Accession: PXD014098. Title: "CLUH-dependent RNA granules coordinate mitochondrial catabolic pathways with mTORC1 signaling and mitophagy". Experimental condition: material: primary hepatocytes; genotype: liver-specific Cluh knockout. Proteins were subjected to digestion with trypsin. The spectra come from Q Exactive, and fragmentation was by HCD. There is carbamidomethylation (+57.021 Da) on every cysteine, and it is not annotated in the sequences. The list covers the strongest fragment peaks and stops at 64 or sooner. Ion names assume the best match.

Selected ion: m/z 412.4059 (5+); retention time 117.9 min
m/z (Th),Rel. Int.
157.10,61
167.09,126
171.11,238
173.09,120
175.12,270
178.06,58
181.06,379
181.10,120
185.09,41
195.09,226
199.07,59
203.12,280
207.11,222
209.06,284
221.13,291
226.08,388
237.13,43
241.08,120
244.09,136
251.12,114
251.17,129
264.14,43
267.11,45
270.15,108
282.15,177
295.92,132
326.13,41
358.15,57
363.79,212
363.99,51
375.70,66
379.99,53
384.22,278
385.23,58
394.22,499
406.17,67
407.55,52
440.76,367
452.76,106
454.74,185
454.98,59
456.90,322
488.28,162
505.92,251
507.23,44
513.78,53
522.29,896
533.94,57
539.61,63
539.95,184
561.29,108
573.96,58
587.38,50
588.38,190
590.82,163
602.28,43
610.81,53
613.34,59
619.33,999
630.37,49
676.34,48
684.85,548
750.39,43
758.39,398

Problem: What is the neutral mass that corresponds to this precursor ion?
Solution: Result 2056.993 Da; calc: (m/z − 1.00728) × 5.

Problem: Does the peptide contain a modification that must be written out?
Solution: No, none to report.

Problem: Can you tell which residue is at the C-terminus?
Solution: Arginine (R).

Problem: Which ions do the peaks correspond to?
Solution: y1 +R 175.12 | y4²⁺ +VAR 251.17 | y5 +E 630.37 | y6²⁺ +H 384.22 | y7²⁺ +L 440.76 | y8²⁺ +Y 522.29 | y9²⁺ +H 590.82 | y9³⁺ 394.22 | y10²⁺ +G 619.33 | y11²⁺ +M 684.85 | y11³⁺ 456.90 | y12²⁺ +F 758.39 | y12³⁺ 505.92 | y13³⁺ +T 539.61 | y15⁵⁺ +PT 363.79 | b2 +EN 244.09 | y3-NH3 385.23 | y5-NH3 613.34 | y6-NH3 750.39 | y6-NH3²⁺ 375.70 | y8-NH3²⁺ 513.78 | y10-NH3²⁺ 610.81 | y11-NH3²⁺ 676.34 | b2-H2O 226.08 | int(GH-CO) 167.09 | int(VA) 171.11 | int(GH) 195.09 | int(HE) 267.11 | int(MGH) 326.13 | int(GHY) 358.15 | y15⁵⁺+i 363.99

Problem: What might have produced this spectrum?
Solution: ENPTTFMGHYLHEVARR (0.99)